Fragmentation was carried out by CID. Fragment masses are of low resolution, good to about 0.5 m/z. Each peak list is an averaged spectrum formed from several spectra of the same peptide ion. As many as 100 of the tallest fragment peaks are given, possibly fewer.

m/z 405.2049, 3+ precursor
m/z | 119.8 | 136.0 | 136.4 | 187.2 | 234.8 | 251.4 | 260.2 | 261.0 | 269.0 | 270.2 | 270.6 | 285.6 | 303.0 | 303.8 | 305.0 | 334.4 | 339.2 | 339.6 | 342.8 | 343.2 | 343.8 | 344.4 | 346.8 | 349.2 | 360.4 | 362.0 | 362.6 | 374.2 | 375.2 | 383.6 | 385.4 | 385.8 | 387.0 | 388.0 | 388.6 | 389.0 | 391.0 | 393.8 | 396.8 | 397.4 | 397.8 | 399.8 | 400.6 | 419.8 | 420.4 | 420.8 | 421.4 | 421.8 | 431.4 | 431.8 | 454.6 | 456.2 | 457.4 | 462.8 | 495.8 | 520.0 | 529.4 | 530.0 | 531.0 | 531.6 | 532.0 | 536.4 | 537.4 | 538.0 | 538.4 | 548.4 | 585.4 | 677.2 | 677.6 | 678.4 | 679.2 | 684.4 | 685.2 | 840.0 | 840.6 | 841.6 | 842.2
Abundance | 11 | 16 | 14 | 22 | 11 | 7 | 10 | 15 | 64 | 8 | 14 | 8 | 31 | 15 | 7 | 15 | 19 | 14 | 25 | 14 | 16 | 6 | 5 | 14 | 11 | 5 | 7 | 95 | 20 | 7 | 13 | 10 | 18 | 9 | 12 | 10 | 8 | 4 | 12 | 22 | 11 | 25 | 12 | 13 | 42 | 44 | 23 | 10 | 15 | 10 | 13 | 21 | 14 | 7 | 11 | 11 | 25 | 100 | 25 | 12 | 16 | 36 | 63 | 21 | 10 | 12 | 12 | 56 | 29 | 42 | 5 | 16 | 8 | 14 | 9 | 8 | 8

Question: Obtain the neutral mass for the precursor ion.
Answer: Take the m/z, subtract 1.00728, multiply what remains by 3, and you get 1212.593 Da.

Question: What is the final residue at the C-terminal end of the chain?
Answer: Arginine, written R.

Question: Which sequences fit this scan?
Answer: APDFVFYAQR (98%)

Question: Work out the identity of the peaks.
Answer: 303.0 [y2 +QR], 374.2 [y3 +A], 537.4 [y4 +Y], 269.0 [y4++], 684.4 [y5 +F], 342.8 [y5++], 530.0 [b5], 677.2 [b6 +F], 339.2 [b6++], 420.8 [b7++ +Y], 456.2 [b8++ +A], 136.0 [Imm-Y], 375.2 [y3 13C], 531.0 [b5 13C]

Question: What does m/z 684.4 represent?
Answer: That's y5 at m/z 684.4, in other words the last 5 residues (FYAQR), charge 1+.

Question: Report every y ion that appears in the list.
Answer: y2, y3, y4 and y5.